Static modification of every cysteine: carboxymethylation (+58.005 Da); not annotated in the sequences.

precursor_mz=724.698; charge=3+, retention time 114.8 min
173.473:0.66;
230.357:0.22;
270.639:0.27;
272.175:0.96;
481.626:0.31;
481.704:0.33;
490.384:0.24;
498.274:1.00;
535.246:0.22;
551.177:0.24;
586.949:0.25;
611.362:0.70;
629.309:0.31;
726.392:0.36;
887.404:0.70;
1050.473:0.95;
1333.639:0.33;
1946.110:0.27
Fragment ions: 272.175 y2, 498.274 y4, 611.362 y5, 726.392 y6, 887.404 y7, 1050.473 y8, 1333.639 y11, 629.309 b6
ID: SAGWNIPIGLLYCDLPEPR
Probability: 90%
Mods: only the fixed ones; Share of listed intensity explained: 64%; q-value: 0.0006; Stretches of unproven order: S1-I6, P7-I8, G9-L11, P16-E17, P18-R19

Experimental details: Proteolysis: trypsin. Spectra were acquired on Orbitrap Fusion.